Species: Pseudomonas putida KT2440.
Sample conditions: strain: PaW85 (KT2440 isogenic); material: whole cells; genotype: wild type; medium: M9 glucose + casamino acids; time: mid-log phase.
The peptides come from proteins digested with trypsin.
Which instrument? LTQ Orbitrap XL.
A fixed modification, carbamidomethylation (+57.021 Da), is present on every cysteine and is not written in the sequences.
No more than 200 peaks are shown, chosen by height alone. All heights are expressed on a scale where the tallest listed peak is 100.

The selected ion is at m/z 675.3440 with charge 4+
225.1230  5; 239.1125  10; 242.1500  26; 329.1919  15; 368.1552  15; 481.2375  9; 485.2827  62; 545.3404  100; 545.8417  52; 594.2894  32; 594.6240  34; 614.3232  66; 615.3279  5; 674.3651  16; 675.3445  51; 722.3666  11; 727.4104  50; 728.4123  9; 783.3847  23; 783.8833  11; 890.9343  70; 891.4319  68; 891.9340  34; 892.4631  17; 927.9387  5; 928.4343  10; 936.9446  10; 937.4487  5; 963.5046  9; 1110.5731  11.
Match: THEIIASNLDRSPMYSGVIEGVGPR (0.90)
Mods: none; Elemental formula: C116H188N34O38S; Calculated monoisotopic mass: 2697.3544 Da; Mass error: -2.8 ppm; Intensity explained: 42%; Backbone bonds with an ion: 9 of 24; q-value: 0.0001; Source protein: tRNA uridine 5-carboxymethylaminomethyl modification enzyme MnmG (mnmG, Q88RW8); Position in protein: 252-276; Observed mass: 2697.347 Da; Stretches of unproven order: T1-H2, I5-M14, Y15-G17, G21-V22, G23-R25
Assignments: b2 239.1125, y3 329.1919, b3 368.1552, b4 481.2375, y5 485.2827, y6 614.3232, y6 13C 615.3279, parent++++ 675.3445, y7 727.4104, y7 13C 728.4123, b14++ 783.3847, b14++ 13C 783.8833, b17-H2O++ 927.9387, b17-NH3++ 928.4343, b17++ 936.9446, b17++ 13C 937.4487